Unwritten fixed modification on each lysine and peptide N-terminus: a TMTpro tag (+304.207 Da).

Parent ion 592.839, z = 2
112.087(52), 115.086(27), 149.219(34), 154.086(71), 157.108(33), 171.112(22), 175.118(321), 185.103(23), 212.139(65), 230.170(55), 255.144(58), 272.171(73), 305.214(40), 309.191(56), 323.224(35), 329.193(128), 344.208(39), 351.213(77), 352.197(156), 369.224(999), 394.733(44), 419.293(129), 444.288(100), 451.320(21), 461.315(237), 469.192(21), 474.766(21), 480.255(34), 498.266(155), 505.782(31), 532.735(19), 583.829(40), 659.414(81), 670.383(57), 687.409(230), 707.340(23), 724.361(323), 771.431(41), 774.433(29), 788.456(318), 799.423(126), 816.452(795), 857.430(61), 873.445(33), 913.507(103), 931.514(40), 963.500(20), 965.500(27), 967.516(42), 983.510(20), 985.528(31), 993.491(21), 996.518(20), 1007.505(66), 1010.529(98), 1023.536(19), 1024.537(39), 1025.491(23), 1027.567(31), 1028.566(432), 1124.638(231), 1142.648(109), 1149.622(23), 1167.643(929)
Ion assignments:
m/z 175.118: y1 +R
m/z 272.171: y2 +P
m/z 369.224: y3 +P
m/z 498.266: y4 +E
m/z 724.361: y6 +PE
m/z 461.315: b1 +R
m/z 687.409: b3 +PE
m/z 816.452: b4 +E
m/z 913.507: b5 +P
m/z 505.782: b6++ +P
m/z 157.108: y1-H2O
m/z 255.144: y2-NH3
m/z 351.213: y3-H2O
m/z 352.197: y3-NH3
m/z 480.255: y4-H2O
m/z 707.340: y6-NH3
m/z 670.383: b3-NH3
m/z 799.423: b4-NH3
m/z 659.414: a3
m/z 788.456: a4
m/z 583.829: precursor-H2O++
m/z 112.087: imm. R-NH3
m/z 305.214: whole tag
Peptide: RPEEPPR
Reliability: 95%
Monoisotopic mass: 1183.6634 Da
Backbone bonds with an ion: 5 of 6
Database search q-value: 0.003
Protein: Murinoglobulin-1 (Mug1, P28665)
Protein positions: 714-720
Organism: Mus musculus
Precursor neutral mass: 1183.663 Da
Stretches of unproven order: P2-E3

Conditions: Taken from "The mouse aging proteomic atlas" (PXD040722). Source organism: Mus musculus. The sample: strain: C57BL/6J; genotype: wild type; mixed in run: ages 6, 15, 24 and 30 months. Digestion protease: trypsin. Source instrument: Orbitrap Fusion Lumos.